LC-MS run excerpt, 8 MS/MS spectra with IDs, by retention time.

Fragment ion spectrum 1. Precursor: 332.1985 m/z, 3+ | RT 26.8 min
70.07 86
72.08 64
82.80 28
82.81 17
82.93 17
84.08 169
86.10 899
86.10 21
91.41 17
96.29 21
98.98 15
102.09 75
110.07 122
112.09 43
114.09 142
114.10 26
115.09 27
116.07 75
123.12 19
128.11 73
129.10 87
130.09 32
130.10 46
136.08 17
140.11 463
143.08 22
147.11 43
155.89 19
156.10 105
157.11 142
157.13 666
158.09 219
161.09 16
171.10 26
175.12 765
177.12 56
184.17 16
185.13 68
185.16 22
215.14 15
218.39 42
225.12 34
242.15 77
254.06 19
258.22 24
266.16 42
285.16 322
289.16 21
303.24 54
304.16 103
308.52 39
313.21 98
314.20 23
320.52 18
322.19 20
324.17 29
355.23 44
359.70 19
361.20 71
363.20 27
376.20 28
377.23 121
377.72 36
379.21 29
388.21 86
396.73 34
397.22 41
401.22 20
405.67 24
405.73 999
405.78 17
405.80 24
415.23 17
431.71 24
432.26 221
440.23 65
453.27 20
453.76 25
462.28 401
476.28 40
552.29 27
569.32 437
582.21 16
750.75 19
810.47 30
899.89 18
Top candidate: ALGK[Propionyl]HKER
Probability: 0.90
Alternatives: none
Chemical formula: C43H75N15O12
Order not fixed by the main ion series: none
Ions assigned: y1 +R at 175.12, y2 +E at 304.16, y3 +K at 432.26, y4 +H at 569.32, y4²⁺ at 285.16, y5²⁺ +K[Propionyl] at 377.23, y6 +G at 810.47, y6²⁺ at 405.73, y7²⁺ +L at 462.28, y7³⁺ at 308.52, b2 +AL at 185.13, b3 +G at 242.15, y1-NH3 at 158.09, y3-NH3 at 415.23, y4-NH3 at 552.29, y6-H2O²⁺ at 396.73, y6-NH3²⁺ at 397.22, y7-H2O²⁺ at 453.27, y7-NH3²⁺ at 453.76, a2 at 157.13, internal HK at 266.16, internal K[Propionyl]H at 322.19, internal LGK[Propionyl] at 355.23, immonium K-NH3 at 84.08, immonium L/I at 86.10, immonium H at 110.07, immonium R-NH3 at 112.09

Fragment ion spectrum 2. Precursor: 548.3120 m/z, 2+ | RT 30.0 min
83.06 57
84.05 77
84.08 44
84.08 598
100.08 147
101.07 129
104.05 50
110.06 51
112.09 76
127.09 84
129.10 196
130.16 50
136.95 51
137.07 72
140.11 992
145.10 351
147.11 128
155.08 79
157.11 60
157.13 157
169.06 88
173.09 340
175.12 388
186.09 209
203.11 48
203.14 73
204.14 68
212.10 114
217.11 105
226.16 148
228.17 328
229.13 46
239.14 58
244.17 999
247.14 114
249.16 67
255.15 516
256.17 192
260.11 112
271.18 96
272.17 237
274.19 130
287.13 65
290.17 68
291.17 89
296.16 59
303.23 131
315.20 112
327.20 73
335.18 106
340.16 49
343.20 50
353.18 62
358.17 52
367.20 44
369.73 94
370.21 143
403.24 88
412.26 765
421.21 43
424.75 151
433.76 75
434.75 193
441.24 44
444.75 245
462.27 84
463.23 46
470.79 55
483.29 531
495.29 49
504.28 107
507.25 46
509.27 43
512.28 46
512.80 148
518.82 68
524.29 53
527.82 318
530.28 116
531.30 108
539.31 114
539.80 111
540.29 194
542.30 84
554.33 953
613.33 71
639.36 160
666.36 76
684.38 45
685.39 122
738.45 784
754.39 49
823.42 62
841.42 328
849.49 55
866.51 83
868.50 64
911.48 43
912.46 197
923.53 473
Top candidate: ATGQK[Propionyl]AAPAPK
Probability: 0.90
Alternatives: none
Chemical formula: C48H82N14O15
Protein match: Large ribosomal subunit protein eL14 (RPL14, P50914)
Residues: 183-193
Organism: Homo sapiens
Order not fixed by the main ion series: none
Ions assigned: y1 +K at 147.11, y2 +P at 244.17, y3 +A at 315.20, y4 +P at 412.26, y5 +A at 483.29, y6 +A at 554.33, y7 +K[Propionyl] at 738.45, y7²⁺ at 369.73, y8 +Q at 866.51, y8²⁺ at 433.76, y9 +G at 923.53, y9²⁺ at 462.27, y10²⁺ +T at 512.80, b2 +AT at 173.09, b4 +GQ at 358.17, b5 +K[Propionyl] at 542.30, b6 +A at 613.33, b7 +A at 684.38, y1-H2O at 129.10, y2-H2O at 226.16, y8-NH3 at 849.49, y10-NH3²⁺ at 504.28, b2-H2O at 155.08, b3-H2O at 212.10, b4-H2O at 340.16, b5-H2O at 524.29, b7-H2O at 666.36, a2 at 145.10, prec-H2O²⁺ at 539.31, prec-NH3²⁺ at 539.80, internal GQ at 186.09, internal K[Propionyl]A-CO at 228.17, internal K[Propionyl]A at 256.17, internal TGQ at 287.13, internal K[Propionyl]AA at 327.20, internal GQK[Propionyl] at 370.21, immonium Q-NH3 at 84.05, immonium K-NH3 at 84.08, immonium Q at 101.07

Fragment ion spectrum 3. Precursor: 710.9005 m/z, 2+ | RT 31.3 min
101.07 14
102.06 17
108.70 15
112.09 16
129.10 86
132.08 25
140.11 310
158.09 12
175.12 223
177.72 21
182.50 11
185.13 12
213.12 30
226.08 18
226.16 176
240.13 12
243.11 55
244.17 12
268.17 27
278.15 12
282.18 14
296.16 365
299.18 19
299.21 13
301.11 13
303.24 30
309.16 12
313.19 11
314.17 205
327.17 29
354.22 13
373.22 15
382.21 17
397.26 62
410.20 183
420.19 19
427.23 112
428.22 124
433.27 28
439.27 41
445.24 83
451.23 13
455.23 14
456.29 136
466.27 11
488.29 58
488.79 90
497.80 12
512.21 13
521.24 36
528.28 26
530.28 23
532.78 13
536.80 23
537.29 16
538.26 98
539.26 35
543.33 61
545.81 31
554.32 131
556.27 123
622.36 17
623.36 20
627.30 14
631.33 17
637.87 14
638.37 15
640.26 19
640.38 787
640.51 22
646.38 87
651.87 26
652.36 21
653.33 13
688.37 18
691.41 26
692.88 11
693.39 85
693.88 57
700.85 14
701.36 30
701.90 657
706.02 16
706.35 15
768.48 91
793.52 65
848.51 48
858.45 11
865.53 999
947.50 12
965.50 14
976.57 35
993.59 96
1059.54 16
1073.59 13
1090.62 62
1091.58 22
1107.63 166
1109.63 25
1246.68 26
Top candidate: EK[Propionyl]NQPKPSPK[Propionyl]R
Probability: 0.90
Alternatives: none
Chemical formula: C62H105N19O19
Protein match: Alpha-2-macroglobulin receptor-associated protein (LRPAP1, P30533)
Residues: 38-48
Organism: Homo sapiens
Order not fixed by the main ion series: P9-K10
Ions assigned: y1 +R at 175.12, y3 +PK[Propionyl] at 456.29, y4 +S at 543.33, y5 +P at 640.38, y6 +K at 768.48, y7 +P at 865.53, y7²⁺ at 433.27, y8 +Q at 993.59, y9 +N at 1107.63, y9²⁺ at 554.32, y10²⁺ +K[Propionyl] at 646.38, b2 +EK[Propionyl] at 314.17, b3 +N at 428.22, b4 +Q at 556.27, b5 +P at 653.33, b5²⁺ at 327.17, b8 +KPS at 965.50, b10 +PK[Propionyl] at 1246.68, y1-NH3 at 158.09, y3-NH3 at 439.27, y5-H2O at 622.36, y5-NH3 at 623.36, y7-NH3 at 848.51, y8-NH3 at 976.57, y8-H2O²⁺ at 488.29, y8-NH3²⁺ at 488.79, y9-NH3 at 1090.62, y9-NH3²⁺ at 545.81, y10-NH3²⁺ at 637.87, b2-H2O at 296.16, b3-H2O at 410.20, b4-H2O at 538.26, b6-H2O²⁺ at 382.21, b8-H2O at 947.50, a1 at 102.06, a4 at 528.28, prec-H2O²⁺ at 701.90, internal PK at 226.16, internal NQ at 243.11, internal PK[Propionyl] at 282.18, internal K[Propionyl]N at 299.18, internal KPS at 313.19, internal QPK at 354.22, internal K[Propionyl]NQ at 427.23, internal PSPK[Propionyl] at 466.27, internal PKPSPK[Propionyl] at 691.41, immonium Q at 101.07, immonium R-NH3 at 112.09, y10-NH3²⁺ isotope at 638.37

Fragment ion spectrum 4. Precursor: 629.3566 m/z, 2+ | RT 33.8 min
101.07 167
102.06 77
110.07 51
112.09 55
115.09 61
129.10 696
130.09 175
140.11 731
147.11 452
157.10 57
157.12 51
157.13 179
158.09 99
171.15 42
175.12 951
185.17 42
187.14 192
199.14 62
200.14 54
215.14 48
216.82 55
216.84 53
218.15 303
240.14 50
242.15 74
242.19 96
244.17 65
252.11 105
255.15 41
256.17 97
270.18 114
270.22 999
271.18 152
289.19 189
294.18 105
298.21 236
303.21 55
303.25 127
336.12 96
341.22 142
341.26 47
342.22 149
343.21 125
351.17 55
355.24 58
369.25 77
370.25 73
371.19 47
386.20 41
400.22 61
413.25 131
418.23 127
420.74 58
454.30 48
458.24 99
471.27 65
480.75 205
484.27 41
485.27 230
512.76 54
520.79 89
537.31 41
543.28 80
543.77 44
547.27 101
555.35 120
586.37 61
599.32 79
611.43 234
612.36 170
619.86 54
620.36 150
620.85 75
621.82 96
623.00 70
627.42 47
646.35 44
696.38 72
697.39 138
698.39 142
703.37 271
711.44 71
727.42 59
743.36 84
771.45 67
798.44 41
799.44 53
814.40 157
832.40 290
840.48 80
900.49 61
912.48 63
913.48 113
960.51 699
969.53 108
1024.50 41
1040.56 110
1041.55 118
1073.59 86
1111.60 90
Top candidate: K[Propionyl]IKEGVEEAAK
Probability: 0.85
Alternatives: [Propionyl]-KIKEGVEEAAK (confidence 0.05)
Positional isomers that this scan does not fully resolve.
Chemical formula: C55H96N14O19
Protein match: Mitochondrial import inner membrane translocase subunit TIM44 (TIMM44, O43615)
Residues: 144-154
Organism: Homo sapiens
Order not fixed by the main ion series: none
Ions assigned (top candidate): y1 +K at 147.11, y2 +A at 218.15, y3 +A at 289.19, y4 +E at 418.23, y5 +E at 547.27, y6 +V at 646.35, y7 +G at 703.37, y8 +E at 832.40, y9 +K at 960.51, y9²⁺ at 480.75, y10 +I at 1073.59, y10²⁺ at 537.31, b2 +K[Propionyl]I at 298.21, b4 +KE at 555.35, b6 +GV at 711.44, b7 +E at 840.48, b7²⁺ at 420.74, b8 +E at 969.53, b8²⁺ at 485.27, b9 +A at 1040.56, b9²⁺ at 520.79, b10 +A at 1111.60, y1-H2O at 129.10, y1-NH3 at 130.09, y2-H2O at 200.14, y3-H2O at 271.18, y4-H2O at 400.22, y8-H2O at 814.40, a1 at 157.13, a2 at 270.22, prec-H2O²⁺ at 620.36, prec-NH3²⁺ at 620.85, internal GV at 157.10, internal IK at 242.19, immonium E at 102.06

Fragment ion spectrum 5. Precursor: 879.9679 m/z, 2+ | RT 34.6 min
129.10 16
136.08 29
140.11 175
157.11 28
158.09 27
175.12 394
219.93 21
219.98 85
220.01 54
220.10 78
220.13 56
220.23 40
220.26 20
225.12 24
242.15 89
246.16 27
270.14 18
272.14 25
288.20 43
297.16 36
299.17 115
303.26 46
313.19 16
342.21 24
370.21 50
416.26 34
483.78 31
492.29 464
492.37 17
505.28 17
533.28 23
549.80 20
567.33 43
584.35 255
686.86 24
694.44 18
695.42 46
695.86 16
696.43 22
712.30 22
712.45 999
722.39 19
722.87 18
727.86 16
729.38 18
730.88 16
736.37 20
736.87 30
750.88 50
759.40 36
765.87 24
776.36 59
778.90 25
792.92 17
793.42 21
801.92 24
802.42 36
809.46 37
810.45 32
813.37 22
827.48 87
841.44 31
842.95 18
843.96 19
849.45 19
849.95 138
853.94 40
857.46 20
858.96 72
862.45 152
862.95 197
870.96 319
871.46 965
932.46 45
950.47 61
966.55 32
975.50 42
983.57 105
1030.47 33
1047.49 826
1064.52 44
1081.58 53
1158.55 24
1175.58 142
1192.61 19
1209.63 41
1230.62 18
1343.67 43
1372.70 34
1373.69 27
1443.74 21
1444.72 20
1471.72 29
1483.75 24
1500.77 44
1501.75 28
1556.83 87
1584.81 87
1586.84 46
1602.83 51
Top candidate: GK[Propionyl]GAYQDRDKPAQIR
Probability: 0.90
Alternatives: none
Chemical formula: C75H123N25O24
Protein match: T-complex protein 1 subunit delta (CCT4, P50991)
Residues: 20-34
Organism: Homo sapiens
Order not fixed by the main ion series: G1-K2, P11-A12
Ions assigned: y1 +R at 175.12, y2 +I at 288.20, y3 +Q at 416.26, y5 +PA at 584.35, y6 +K at 712.45, y7 +D at 827.48, y8 +R at 983.57, y8²⁺ at 492.29, y9²⁺ +D at 549.80, y12²⁺ +AYQ at 730.88, y13²⁺ +G at 759.40, b2 +GK[Propionyl] at 242.15, b3 +G at 299.17, b4 +A at 370.21, b5 +Y at 533.28, b7 +QD at 776.36, b8 +R at 932.46, b9 +D at 1047.49, b10 +K at 1175.58, b12 +PA at 1343.67, b13 +Q at 1471.72, b13²⁺ at 736.37, b14 +I at 1584.81, b14²⁺ at 792.92, y1-H2O at 157.11, y1-NH3 at 158.09, y5-NH3 at 567.33, y6-NH3 at 695.42, y7-H2O at 809.46, y7-NH3 at 810.45, y8-NH3 at 966.55, y8-NH3²⁺ at 483.78, y9-NH3 at 1081.58, y10-NH3 at 1209.63, y11-NH3 at 1372.70, y11-NH3²⁺ at 686.86, y12-NH3 at 1443.74, y13-NH3 at 1500.77, y13-NH3²⁺ at 750.88, y14-NH3²⁺ at 842.95, b2-NH3 at 225.12, b9-NH3 at 1030.47, b10-NH3 at 1158.55, b13-NH3²⁺ at 727.86, a4 at 342.21, a5 at 505.28, a14 at 1556.83, prec-H2O²⁺ at 870.96, prec-NH3²⁺ at 871.46, internal DR at 272.14, internal PAQ at 297.16, internal K[Propionyl]GA at 313.19, immonium Y at 136.08, b13²⁺ isotope at 736.87, b14²⁺ isotope at 793.42

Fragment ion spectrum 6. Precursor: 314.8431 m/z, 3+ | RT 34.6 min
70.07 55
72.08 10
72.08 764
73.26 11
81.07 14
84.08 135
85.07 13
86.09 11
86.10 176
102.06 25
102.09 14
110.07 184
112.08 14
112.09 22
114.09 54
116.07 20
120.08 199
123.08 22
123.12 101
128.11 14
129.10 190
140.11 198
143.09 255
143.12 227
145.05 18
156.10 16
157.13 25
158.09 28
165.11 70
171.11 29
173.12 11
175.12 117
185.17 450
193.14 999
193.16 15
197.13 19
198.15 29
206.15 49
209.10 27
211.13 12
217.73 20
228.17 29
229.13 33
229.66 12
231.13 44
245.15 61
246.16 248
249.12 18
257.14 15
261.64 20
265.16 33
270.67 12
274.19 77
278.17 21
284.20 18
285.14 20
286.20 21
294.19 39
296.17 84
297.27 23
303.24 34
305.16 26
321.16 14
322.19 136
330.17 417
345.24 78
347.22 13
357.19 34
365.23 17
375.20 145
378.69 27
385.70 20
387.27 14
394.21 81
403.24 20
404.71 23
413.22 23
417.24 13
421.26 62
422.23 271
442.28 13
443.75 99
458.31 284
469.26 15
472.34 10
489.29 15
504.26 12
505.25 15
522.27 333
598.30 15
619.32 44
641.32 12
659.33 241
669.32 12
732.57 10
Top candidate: VK[Propionyl]HFEAR
Probability: 0.85
Alternatives: none
Chemical formula: C43H67N13O11
Protein match: Delta(24)-sterol reductase (DHCR24, Q15392)
Residues: 445-451
Organism: Homo sapiens
Order not fixed by the main ion series: none
Ions assigned: y1 +R at 175.12, y2 +A at 246.16, y3 +E at 375.20, y4 +F at 522.27, y4²⁺ at 261.64, y5 +H at 659.33, y5²⁺ at 330.17, y6²⁺ +K[Propionyl] at 422.23, b2 +VK[Propionyl] at 284.20, b3 +H at 421.26, b3²⁺ at 211.13, y1-NH3 at 158.09, y2-NH3 at 229.13, y3-H2O at 357.19, y4-H2O at 504.26, y5-H2O at 641.32, y5-H2O²⁺ at 321.16, y6-H2O²⁺ at 413.22, b3-H2O at 403.24, internal K[Propionyl]HF at 469.26, internal K[Propionyl]HFE at 598.30, immonium V at 72.08, immonium E at 102.06, immonium H at 110.07, immonium R-NH3 at 112.09, immonium F at 120.08

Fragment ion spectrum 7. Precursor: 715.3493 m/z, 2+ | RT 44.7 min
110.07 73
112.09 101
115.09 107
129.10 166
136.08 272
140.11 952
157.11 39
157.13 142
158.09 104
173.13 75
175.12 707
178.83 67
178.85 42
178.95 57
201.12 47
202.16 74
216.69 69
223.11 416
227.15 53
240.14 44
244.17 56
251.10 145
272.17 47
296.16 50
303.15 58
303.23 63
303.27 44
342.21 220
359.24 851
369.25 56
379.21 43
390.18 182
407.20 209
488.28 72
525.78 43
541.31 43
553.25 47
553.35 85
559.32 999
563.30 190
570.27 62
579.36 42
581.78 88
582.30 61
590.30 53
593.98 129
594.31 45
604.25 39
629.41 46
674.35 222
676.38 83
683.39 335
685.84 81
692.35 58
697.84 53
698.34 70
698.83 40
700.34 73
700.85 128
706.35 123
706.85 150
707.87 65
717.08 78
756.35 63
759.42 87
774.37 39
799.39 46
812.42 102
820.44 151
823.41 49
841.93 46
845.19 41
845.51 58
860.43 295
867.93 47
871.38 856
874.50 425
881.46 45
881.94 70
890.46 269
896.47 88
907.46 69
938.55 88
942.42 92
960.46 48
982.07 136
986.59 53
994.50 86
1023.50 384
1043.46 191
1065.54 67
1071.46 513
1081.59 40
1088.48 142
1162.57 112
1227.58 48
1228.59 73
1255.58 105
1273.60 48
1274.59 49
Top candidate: SYRYWDAEK[Propionyl]R
Probability: 0.90
Alternatives: none
Chemical formula: C65H92N18O19
Protein match: Aspartate aminotransferase, cytoplasmic (GOT1, P17174)
Residues: 158-167
Organism: Homo sapiens
Order not fixed by the main ion series: S1-Y2
Ions assigned: y1 +R at 175.12, y2 +K[Propionyl] at 359.24, y3 +E at 488.28, y4 +A at 559.32, y5 +D at 674.35, y6 +W at 860.43, y7 +Y at 1023.50, y8²⁺ +R at 590.30, b2 +SY at 251.10, b3 +R at 407.20, b4 +Y at 570.27, b5 +W at 756.35, b6 +D at 871.38, b8 +AE at 1071.46, b9 +K[Propionyl] at 1255.58, y1-H2O at 157.11, y1-NH3 at 158.09, y2-NH3 at 342.21, y4-H2O at 541.31, y8-NH3 at 1162.57, y8-NH3²⁺ at 581.78, b3-NH3 at 390.18, b4-NH3 at 553.25, a2 at 223.11, a3 at 379.21, a8 at 1043.46, a9 at 1227.58, immonium R-NH3 at 112.09, immonium Y at 136.08

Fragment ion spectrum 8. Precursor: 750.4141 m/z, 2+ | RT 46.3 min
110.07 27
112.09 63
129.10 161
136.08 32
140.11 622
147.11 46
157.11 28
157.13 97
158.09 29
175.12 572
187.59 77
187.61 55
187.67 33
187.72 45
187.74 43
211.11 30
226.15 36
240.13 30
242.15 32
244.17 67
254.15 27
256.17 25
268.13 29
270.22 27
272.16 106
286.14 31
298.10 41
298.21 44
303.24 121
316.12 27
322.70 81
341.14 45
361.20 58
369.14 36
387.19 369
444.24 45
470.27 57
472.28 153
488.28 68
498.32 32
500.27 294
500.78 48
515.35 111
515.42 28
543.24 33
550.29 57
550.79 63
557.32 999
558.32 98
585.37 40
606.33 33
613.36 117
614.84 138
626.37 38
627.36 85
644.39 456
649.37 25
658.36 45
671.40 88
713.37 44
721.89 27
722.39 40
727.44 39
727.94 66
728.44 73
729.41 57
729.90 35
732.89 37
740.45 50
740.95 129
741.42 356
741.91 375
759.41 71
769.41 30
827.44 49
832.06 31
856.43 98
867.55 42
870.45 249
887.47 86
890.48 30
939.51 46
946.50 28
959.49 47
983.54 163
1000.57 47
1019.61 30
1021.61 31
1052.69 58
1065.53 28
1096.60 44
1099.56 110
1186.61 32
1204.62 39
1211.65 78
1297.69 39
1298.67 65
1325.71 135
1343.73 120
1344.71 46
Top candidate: K[Propionyl]SDLIQDEALRR
Probability: 0.90
Alternatives: none
Chemical formula: C63H110N20O22
Protein match: E3 SUMO-protein ligase NSE2 (NSMCE2, Q96MF7)
Residues: 222-233
Organism: Homo sapiens
Order not fixed by the main ion series: A9-R11
Ions assigned: y1 +R at 175.12, y4 +ALR at 515.35, y5 +E at 644.39, y6 +D at 759.41, y7 +Q at 887.47, y7²⁺ at 444.24, y8²⁺ +I at 500.78, y9²⁺ +L at 557.32, y10²⁺ +D at 614.84, y11²⁺ +S at 658.36, b2 +K[Propionyl]S at 272.16, b3 +D at 387.19, b4 +L at 500.27, b5 +I at 613.36, b6 +Q at 741.42, b7 +D at 856.43, b11 at 1325.71, y1-H2O at 157.11, y1-NH3 at 158.09, y4-NH3 at 498.32, y5-H2O at 626.37, y5-NH3 at 627.36, y7-NH3 at 870.45, y8-NH3 at 983.54, y9-NH3 at 1096.60, y10-NH3 at 1211.65, y10-NH3²⁺ at 606.33, y11-H2O at 1297.69, y11-NH3 at 1298.67, b2-H2O at 254.15, a1 at 157.13, a2 at 244.17, a4 at 472.28, a5 at 585.37, prec-NH3²⁺ at 741.91, internal IQ at 242.15, internal DEA-H2O at 298.10, internal DEA at 316.12, internal EALR at 470.27, immonium R-NH3 at 112.09

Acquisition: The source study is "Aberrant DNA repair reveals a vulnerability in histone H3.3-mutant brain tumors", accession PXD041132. The sample analysed here came from Homo sapiens. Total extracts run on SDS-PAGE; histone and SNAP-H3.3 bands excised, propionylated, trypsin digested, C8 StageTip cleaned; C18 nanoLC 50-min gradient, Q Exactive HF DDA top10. Experimental condition: strain: U2OS; material: cells (histone gel bands from total extract). The proteins underwent trypsin digestion. These are HCD spectra acquired on Q Exactive HF.